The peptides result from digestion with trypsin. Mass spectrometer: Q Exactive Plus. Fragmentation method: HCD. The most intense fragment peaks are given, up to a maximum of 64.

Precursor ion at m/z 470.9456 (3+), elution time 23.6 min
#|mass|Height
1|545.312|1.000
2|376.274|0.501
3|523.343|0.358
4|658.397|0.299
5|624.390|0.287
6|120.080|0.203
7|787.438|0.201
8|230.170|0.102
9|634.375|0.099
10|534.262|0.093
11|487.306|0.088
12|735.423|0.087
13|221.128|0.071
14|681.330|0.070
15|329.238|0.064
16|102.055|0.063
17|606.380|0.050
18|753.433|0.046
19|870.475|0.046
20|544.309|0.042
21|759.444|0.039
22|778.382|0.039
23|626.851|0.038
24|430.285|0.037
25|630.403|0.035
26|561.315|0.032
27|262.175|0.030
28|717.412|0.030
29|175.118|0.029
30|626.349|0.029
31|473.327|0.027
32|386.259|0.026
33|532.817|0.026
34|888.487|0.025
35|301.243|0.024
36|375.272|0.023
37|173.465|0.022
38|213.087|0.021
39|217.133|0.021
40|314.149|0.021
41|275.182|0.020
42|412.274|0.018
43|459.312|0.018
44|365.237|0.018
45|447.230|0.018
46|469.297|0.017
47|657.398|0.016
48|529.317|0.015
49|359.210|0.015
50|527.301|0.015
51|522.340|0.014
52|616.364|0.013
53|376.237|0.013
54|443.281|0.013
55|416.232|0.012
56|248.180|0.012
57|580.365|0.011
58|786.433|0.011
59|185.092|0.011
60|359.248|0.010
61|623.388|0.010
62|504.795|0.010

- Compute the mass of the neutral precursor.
  First m/z − 1.00728, then × 3: 1409.815 Da.

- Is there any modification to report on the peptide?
  Yes. The peptide carries the following: a TMT 6/10/11-plex tag on the N-terminus and a TMT 6/10/11-plex tag on K8.

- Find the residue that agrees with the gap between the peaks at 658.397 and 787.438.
  Observed difference: 129.041. Matching residue: glutamate (E). Residue mass: 129.043.

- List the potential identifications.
  * [+229.1629]-VTDIETFK[+229.1629] | high

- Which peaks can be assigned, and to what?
  102.055 -> E immonium, 120.080 -> F immonium, 230.170 -> intact tag, 262.175 -> y2 2+, 301.243 -> a1, 329.238 -> b1, 359.248 -> y1-NH3, 376.274 -> y1, 412.274 -> b2-H2O, 430.285 -> b2, 523.343 -> y2, 527.301 -> b3-H2O, 545.312 -> b3, 606.380 -> y3-H2O, 624.390 -> y3, 630.403 -> a4, 658.397 -> b4, 735.423 -> y4-H2O, 753.433 -> y4, 759.444 -> a5, 787.438 -> b5, 870.475 -> b6-H2O, 888.487 -> b6
Probably mixed in: [+229.1629]-VGTFPFSANSR [z=3] - 175.118 -> y1, 386.259 -> b2, 447.230 -> y4, 487.306 -> b3, 534.262 -> y5, 634.375 -> b4, 681.330 -> y6, 778.382 -> y7